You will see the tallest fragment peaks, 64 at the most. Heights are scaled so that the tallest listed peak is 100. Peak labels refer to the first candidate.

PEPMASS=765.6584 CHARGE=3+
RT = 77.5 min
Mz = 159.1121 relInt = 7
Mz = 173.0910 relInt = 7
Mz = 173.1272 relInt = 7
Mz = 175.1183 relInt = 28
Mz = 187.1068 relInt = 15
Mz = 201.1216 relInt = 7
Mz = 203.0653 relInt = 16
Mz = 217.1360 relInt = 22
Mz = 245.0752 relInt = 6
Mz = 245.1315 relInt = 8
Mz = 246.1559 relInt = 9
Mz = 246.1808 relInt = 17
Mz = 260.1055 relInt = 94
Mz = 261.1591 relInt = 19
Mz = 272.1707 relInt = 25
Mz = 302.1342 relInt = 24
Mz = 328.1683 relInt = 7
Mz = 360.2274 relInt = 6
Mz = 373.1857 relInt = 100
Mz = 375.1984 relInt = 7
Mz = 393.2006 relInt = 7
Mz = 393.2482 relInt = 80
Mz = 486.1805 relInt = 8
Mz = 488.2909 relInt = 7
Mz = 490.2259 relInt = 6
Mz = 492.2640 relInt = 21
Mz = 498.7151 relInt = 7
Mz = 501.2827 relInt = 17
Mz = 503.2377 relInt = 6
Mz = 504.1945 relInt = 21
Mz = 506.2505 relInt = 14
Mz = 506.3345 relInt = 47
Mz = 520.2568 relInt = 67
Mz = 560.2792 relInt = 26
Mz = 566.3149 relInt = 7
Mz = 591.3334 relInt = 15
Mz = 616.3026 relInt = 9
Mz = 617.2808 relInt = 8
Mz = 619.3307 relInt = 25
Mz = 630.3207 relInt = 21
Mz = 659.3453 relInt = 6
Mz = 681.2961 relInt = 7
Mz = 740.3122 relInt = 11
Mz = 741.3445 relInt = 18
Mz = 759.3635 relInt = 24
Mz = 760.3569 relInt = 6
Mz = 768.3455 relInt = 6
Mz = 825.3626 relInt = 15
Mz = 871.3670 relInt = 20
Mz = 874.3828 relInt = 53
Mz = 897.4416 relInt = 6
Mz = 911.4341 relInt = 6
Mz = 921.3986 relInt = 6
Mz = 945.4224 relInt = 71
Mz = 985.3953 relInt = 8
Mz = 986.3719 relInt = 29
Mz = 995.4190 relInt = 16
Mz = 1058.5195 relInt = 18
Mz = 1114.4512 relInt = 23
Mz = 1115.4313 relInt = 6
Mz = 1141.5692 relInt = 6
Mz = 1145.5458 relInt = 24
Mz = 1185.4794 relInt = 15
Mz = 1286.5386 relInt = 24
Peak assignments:
* 175.1183 = y(1)
* 203.0653 = b(2)
* 272.1707 = y(2)
* 302.1342 = b(3)
* 486.1805 = b(5)-H2O
* 501.2827 = y(4)
* 504.1945 = b(5)
* 617.2808 = b(6)
* 630.3207 = y(5)
* 741.3445 = y(6)-H2O
* 759.3635 = y(6)
* 874.3828 = y(7)
* 945.4224 = y(8)
* 1058.5195 = y(9)
* 1145.5458 = y(10)
Call: SDVSDIGSDNC[Carbamidomethyl]SLADEEQTPR
Probability: 99%
Other candidates: nothing close
Calculated monoisotopic mass: 2293.9605 Da
Precursor mass error: -3.1 ppm
Intensity explained: 29%
Bond coverage: 13 of 20
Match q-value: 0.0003
Observed mass: 2293.953 Da
Another precursor seems to contribute: MLTAQDMSYDEAR (2+), giving b(2) 245.1315, y(2) 246.1559, y(3) 375.1984, y(4) 490.2259, y(7) 871.3670, y(9) 1114.4512, y(10) 1185.4794, y(11) 1286.5386

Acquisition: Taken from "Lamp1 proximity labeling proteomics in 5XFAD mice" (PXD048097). Species of origin: Mus musculus. Proteins were digested with trypsin. Fragmentation: HCD; instrument: Q Exactive.